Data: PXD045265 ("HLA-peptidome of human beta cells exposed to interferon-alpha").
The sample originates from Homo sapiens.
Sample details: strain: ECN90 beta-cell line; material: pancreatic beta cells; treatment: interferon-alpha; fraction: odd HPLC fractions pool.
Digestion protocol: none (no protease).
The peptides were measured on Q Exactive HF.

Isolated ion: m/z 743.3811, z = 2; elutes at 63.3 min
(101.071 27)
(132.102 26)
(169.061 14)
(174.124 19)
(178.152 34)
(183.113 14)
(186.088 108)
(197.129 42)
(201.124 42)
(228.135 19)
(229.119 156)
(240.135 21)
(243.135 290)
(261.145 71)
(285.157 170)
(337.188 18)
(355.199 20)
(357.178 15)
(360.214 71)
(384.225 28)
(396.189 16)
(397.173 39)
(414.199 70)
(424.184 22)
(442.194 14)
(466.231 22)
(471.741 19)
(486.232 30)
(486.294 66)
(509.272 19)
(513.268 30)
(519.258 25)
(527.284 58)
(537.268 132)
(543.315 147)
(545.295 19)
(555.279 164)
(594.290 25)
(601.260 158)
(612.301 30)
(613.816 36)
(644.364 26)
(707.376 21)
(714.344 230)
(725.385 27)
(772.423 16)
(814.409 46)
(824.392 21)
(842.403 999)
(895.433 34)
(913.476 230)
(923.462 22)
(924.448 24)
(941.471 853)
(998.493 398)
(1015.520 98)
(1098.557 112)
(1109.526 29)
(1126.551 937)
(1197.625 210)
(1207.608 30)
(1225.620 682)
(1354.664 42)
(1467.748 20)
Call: REAEDLQVGQVEL [99%]
PTMs: none
Elemental formula: C62H104N18O24
Mass error: +0.4 ppm
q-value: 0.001
From protein: Insulin (INS, P01308)
Location: 56-68
Taxon: Homo sapiens
Residues whose order the peaks leave open: R1-E4
Ions assigned:
101.071 → imm Q
132.102 → y1
186.088 → internal GQ
201.124 → internal DL-CO
228.135 → internal QV
229.119 → internal DL
243.135 → y2-H2O
261.145 → y2
285.157 → internal QVG
357.178 → internal DLQ
360.214 → y3
384.225 → internal VGQV
414.199 → internal GQVE
486.232 → b4
527.284 → y5-H2O
545.295 → y5
601.260 → b5
644.364 → y6
714.344 → b6
772.423 → y7
814.409 → a7
824.392 → b7-H2O
842.403 → b7
913.476 → a8
923.462 → b8-H2O
924.448 → b8-NH3
941.471 → b8
998.493 → b9
1098.557 → a10
1109.526 → b10-NH3
1126.551 → b10
1197.625 → a11
1207.608 → b11-H2O
1225.620 → b11
1354.664 → b12